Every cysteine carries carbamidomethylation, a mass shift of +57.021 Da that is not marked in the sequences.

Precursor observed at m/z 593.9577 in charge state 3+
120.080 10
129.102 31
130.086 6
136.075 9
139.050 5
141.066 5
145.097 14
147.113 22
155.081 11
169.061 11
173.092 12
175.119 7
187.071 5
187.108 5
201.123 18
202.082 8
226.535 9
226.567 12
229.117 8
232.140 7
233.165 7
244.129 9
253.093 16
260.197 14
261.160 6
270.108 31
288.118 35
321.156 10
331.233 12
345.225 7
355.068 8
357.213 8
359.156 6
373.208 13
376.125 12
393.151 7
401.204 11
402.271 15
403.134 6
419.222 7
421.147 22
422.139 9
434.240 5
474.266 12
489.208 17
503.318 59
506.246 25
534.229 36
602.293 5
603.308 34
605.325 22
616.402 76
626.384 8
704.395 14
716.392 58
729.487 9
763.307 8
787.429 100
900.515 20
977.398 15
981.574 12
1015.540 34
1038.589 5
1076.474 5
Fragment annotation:
mz,ion
147.11,y1
419.22,y4
605.33,y6
704.40,y7
763.31,b6
977.40,b8
489.21,b8++
1076.47,b9
129.10,y1-H2O
130.09,y1-NH3
173.09,y3-NH3++
Suggested sequence: KM(+15.99)DEWGVDVVVSGSQK
Probability correct: 0.60
Also possible: KMDEW(+15.99)GVDVVVSGSQK (0.25); other (0.15)
Positional isomers that this scan does not fully resolve.
Organism: Fervidobacterium pennivorans | Precursor neutral mass: 1778.851 Da

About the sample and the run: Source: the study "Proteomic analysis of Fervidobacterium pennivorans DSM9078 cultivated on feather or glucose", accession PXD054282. In terms of species, the sample is from Fervidobacterium pennivorans DSM 9078. The sample: strain: DSM 9078; genome: CP003260. Peptides were produced with trypsin as the protease. The peptides were measured on Orbitrap Exploris 480.